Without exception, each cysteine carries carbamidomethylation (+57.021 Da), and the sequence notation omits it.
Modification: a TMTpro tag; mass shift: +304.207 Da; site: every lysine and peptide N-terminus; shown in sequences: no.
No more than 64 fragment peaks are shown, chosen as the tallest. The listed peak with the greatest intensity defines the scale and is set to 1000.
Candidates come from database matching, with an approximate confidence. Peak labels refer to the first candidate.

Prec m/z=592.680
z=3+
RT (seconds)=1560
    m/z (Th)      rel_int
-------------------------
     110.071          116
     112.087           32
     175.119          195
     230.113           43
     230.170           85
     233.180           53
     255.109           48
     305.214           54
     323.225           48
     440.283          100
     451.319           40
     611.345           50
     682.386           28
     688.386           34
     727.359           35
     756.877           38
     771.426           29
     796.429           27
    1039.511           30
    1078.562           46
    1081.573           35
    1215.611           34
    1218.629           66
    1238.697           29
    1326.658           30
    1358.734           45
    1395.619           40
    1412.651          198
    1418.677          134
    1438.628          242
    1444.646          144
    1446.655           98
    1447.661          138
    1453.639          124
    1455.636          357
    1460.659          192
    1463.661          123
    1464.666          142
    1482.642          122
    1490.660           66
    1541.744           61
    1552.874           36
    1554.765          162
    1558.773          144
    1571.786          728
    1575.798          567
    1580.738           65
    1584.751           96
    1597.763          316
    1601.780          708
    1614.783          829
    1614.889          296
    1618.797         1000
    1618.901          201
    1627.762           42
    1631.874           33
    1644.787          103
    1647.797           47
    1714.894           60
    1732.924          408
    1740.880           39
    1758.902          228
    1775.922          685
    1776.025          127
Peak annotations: 451.319 is y1 | 611.345 is y2 | 682.386 is y3 | 796.429 is y4 | 1039.511 is y6 | 1776.025 is p | 305.214 is cleaved tag
Putative IDs:
1. KNENACK (confidence 90%)
Elemental formula: C57[13C]21H133N15[15N]6O22S; Theoretical neutral mass: 1775.0181 Da; Share of listed intensity explained: 3%; Backbone bonds with an ion: 5 of 6; Observed mass: 1775.018 Da

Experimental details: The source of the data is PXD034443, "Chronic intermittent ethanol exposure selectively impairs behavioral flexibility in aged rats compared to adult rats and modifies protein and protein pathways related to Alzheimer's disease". Sample from Rattus norvegicus. Recorded for this sample: material: hippocampus; time: aged (70 weeks old at start); tmt mix: ethanol gavage and water gavage rats; fraction: 10. Peptides were generated by digestion with trypsin. Instrument: Q Exactive HF.